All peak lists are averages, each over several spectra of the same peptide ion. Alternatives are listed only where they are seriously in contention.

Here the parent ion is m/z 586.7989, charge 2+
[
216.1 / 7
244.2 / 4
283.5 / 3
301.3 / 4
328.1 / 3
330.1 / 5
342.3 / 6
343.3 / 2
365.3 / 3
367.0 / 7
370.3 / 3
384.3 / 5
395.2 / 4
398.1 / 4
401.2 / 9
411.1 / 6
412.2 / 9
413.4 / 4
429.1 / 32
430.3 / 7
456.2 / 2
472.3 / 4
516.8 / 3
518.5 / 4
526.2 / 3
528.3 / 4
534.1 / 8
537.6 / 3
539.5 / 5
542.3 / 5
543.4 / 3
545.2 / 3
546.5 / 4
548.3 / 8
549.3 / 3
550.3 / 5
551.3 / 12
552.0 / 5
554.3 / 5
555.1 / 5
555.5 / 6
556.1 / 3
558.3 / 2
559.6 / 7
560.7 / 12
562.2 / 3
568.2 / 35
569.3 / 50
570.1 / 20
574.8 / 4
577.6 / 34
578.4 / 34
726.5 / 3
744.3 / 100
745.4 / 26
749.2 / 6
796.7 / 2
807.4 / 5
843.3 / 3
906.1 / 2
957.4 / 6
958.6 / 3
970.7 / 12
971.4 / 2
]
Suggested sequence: TNNVPVGNETK (prob. 99%)
Mods: none | Elemental formula: C48H81N15O19 | Bonds covered: 5 of 10 | Source protein: Protein kinase kin1 (kin1, P22987) | Taxon: Schizosaccharomyces pombe | Order not fixed by the main ion series: T1-N2, G7-K11
Peak annotations: 744.3 = y7, 577.6 = precursor-H2O++, 429.1 = b4, 745.4 = y7 iso1, 401.2 = a4, 412.2 = b4-NH3, 548.3 = y5, 216.1 = b2, 430.3 = b4 iso1, 957.4 = y9, 411.1 = b4-H2O, 330.1 = b3, 843.3 = y8, 549.3 = y5 iso1, 526.2 = b5, 958.6 = y9 iso1

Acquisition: The sample was sourced from Schizosaccharomyces pombe. Ions fragmented via CID. Fragment masses are of low resolution, good to about 0.5 m/z.